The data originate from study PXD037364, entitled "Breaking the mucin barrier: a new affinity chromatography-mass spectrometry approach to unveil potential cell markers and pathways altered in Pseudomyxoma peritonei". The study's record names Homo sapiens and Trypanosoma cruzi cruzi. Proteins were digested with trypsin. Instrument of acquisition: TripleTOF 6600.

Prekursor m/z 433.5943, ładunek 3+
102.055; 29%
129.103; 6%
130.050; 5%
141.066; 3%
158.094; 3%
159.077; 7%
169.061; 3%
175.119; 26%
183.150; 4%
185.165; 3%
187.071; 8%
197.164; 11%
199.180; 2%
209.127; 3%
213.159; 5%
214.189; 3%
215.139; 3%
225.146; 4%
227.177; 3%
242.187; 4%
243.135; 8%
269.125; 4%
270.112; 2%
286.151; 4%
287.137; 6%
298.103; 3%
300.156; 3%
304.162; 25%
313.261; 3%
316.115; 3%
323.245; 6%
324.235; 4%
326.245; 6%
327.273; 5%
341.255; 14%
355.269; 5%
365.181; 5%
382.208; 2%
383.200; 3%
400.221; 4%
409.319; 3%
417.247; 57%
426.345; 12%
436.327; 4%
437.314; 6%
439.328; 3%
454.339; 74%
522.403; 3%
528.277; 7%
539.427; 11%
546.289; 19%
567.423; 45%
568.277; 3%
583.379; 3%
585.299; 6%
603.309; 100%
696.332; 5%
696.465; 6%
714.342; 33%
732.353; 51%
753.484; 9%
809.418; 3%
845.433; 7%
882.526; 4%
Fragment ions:
y5: 603.309
b4: 454.339
y3: 417.247
y6: 732.353
b5: 567.423
y6-H2O: 714.342
imm E: 102.055
y1: 175.119
y2: 304.162
y4: 546.289
b3: 341.255
a4: 426.345
a5: 539.427
b7: 753.484
LE internal: 243.135
EG internal: 187.071
EG-CO internal: 159.077
y4-H2O: 528.277
y7: 845.433
y5-H2O: 585.299
y2-NH3: 287.137
b3-H2O: 323.245
b6: 696.465
b4-NH3: 437.314
LVI internal: 326.245
LV internal: 213.159
y2-H2O: 286.151
b8: 882.526
b4-H2O: 436.327
b2: 242.187
y3-NH3: 400.221
LE-CO internal: 215.139
y3^2: 209.127
LV-CO internal: 185.165
LEG internal: 300.156
EG-H2O internal: 169.061
a3: 313.261
a2: 214.189
EGE-H2O internal: 298.103
IL internal: 227.177
EGE internal: 316.115
LVIL internal: 439.328
y1-NH3: 158.094
IL-CO internal: 199.180
Interpretation: KLVILEGELER (0.99)
Molecular formula: C58H103N15O18
Calculated mass: 1297.7606 Da
Intensity explained: 88%
Bonds covered: 9 of 10
Neutral mass: 1297.761 Da
Residues whose order the peaks leave open: K1-L2